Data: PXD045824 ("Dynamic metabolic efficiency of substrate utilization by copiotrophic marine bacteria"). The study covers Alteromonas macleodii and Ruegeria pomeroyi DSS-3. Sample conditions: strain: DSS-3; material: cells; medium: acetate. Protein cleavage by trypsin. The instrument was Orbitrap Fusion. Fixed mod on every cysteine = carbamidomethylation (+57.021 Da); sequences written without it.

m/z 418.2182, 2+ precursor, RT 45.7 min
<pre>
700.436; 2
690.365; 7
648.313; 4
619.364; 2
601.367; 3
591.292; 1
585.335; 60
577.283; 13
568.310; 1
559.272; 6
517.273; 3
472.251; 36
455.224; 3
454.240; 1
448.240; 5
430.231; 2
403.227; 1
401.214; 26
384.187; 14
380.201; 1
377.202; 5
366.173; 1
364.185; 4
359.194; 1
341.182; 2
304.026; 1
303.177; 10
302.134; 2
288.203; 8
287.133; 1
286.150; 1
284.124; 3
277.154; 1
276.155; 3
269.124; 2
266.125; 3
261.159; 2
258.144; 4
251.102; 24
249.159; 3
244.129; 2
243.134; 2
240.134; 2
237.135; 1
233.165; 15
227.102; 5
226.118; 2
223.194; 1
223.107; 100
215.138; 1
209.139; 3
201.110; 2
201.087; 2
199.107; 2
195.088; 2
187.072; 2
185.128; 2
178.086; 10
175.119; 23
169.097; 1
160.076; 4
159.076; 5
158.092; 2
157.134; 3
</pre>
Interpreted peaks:
175.119	y1
401.214	y3
472.251	y4
585.335	y5
251.102	b2
364.185	b3
158.092	y1-NH3
286.150	y2-H2O
287.133	y2-NH3
384.187	y3-NH3
454.240	y4-H2O
455.224	y4-NH3
568.310	y5-NH3
223.107	a2
157.134	LA-CO internal
169.097	AP internal
185.128	LA internal
199.107	PE-CO internal
227.102	PE internal
249.159	YL-CO internal
277.154	YL internal
Proposed sequence: SYLAPER (confidence 99%)
Chemical formula: C37H58N10O12
Precursor mass error: -2.1 ppm
Share of listed intensity explained: 67%
Bond coverage: 4 of 6
Protein match: Peptidase, M16 family (SPO3371, Q5LN41)
Protein's organism: Ruegeria pomeroyi
Measured neutral mass: 834.422 Da